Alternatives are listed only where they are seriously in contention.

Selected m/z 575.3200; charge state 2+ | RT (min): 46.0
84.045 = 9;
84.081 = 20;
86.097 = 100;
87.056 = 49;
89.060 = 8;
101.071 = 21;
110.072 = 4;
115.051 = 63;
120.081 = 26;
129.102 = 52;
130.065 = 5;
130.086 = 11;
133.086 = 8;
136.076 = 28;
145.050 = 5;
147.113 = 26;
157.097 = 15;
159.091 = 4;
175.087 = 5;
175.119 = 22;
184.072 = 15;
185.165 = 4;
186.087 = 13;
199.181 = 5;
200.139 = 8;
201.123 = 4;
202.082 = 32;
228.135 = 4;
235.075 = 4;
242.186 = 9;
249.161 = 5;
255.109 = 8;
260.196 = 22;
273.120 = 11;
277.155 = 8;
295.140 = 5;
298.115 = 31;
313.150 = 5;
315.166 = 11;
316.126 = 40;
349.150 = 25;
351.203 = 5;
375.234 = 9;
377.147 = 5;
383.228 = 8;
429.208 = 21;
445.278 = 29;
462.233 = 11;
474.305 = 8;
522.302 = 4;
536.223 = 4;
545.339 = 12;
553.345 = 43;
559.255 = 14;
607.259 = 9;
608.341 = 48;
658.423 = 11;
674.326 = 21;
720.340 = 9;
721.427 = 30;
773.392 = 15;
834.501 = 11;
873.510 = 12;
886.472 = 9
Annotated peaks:
147.113 y1
260.196 y2
445.278 y4
608.341 y5
721.427 y6
834.501 y7
115.051 b1
202.082 b2
316.126 b3
429.208 b4
129.102 y1-H2O
130.086 y1-NH3
242.186 y2-H2O
184.072 b2-H2O
298.115 b3-H2O
87.056 a1
186.087 GQ internal
200.139 NL-CO internal
228.135 NL internal
249.161 LY-CO internal
277.155 LY internal
315.166 SNL internal
349.150 YGQ internal
462.233 LYGQ internal
84.045 imm Q-NH3
84.081 imm K-NH3
86.097 imm L/I
101.071 imm Q
136.076 imm Y
Peptide: [+43.0058]-ASNLLYGQLK, probability 90%
Chemical formula: C51H84N14O16; Precursor mass error: +5.6 ppm; Bond coverage: 8 of 9; Protein match: DnaJ homolog subfamily C member 10 (DNAJC10, Q8IXB1); Residues: 493-502

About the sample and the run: The analysed material came from Homo sapiens. Conditions of this sample: material: lung tissue; clinical group: lung squamous cell carcinoma tumor; method: label-free LC-MS/MS, Q Exactive, basic reversed-phase fractionation; fraction: bRPLC fraction 11. The proteins underwent trypsin digestion. Ion dissociation was performed by HCD.